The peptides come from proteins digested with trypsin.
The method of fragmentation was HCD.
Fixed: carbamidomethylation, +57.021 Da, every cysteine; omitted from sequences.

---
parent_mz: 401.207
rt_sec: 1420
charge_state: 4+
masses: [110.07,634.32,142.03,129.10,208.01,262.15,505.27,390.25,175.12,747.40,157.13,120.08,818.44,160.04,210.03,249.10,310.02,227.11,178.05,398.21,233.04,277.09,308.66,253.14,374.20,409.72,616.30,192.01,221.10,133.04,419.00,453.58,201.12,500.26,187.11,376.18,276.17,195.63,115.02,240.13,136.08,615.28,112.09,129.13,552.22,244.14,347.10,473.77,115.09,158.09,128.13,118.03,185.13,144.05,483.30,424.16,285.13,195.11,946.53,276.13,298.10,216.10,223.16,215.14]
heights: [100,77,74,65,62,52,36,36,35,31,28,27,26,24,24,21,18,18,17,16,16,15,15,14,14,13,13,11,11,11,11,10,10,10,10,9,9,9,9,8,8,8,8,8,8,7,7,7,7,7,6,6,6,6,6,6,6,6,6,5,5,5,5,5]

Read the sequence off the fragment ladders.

For the precursor at m/z 401.207 in charge state 4+, the neutral mass is 1600.799 Da.

From the C-terminus, the y series, with water plus one proton (19.018) as its origin:
y1 175.12: +156.10 = R
y2 262.15: +87.03 = S
y3 390.25: +128.10 = K
y4 505.27: +115.02 = D
y5 634.32: +129.05 = E
y6 747.40: +113.08 = L/I
y7 818.44: +71.04 = A
y8 946.53: +128.09 = K
The gap from the last y ion to the whole peptide (MH+) is 655.28, which corresponds to a gap, left open

Together the steps give [655.28]KALEDKSR, with each open stretch written as its mass. Each L may be isoleucine.

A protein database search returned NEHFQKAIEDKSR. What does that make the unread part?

NEHFQ weighs 655.271, for the gap of 655.28.
Calculated mass 1600.796 Da; observed 1600.799 Da.

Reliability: 99%
Ions assigned: 110.07 is H immonium, 112.09 is R-NH3 immonium, 120.08 is F immonium, 157.13 is int. AI-CO, 158.09 is y1-NH3, 175.12 is y1, 185.13 is int. AI, 187.11 is y3-NH3++, 195.63 is y3++, 216.10 is a2, 244.14 is y2-H2O, 253.14 is y4++, 262.15 is y2, 276.13 is int. FQ, 285.13 is int. HF, 308.66 is y5-H2O++, 374.20 is y6++, 390.25 is y3, 409.72 is y7++, 453.58 is y11+++, 473.77 is y8++, 505.27 is y4, 616.30 is y5-H2O, 634.32 is y5, 747.40 is y6, 818.44 is y7, 946.53 is y8